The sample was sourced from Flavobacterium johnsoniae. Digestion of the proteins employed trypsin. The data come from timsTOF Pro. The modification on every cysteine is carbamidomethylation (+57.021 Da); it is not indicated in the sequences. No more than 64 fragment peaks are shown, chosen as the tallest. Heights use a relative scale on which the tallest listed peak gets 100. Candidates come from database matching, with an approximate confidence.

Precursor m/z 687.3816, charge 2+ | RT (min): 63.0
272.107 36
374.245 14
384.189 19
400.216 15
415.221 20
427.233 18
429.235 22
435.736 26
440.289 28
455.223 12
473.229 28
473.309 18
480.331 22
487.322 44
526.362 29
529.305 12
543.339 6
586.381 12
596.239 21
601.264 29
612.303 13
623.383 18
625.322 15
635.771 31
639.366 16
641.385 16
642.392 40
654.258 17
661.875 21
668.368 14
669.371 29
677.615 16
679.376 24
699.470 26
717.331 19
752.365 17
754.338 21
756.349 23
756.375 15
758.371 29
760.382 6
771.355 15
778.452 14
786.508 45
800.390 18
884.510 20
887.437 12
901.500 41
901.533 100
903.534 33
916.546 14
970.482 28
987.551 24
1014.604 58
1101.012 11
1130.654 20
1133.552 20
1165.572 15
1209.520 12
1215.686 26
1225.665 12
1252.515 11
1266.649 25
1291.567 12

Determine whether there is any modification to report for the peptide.
No modification to report.

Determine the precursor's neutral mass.
Applying (m/z − 1.00728) × 2 yields 1372.749 Da.

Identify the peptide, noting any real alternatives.
ASSNLDSLVIINK
Estimated confidence: secure, 99%

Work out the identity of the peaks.
y3 at 374.25 | b5-H2O at 455.22 | b5 at 473.23 | y4 at 487.32 | y5 at 586.38 | y6 at 699.47 | b8-NH3 at 771.36 | y7 at 786.51 | y8-NH3 at 884.51 | b9 at 887.44 | y8 at 901.53 | y9 at 1014.60 | y11 at 1215.69

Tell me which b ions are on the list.
b5 and b9.

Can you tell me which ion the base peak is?
The peak at m/z 901.533 comes from y8, that is, the last 8 residues (DSLVIINK), charge 1+.

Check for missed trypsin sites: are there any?
No missed cleavages.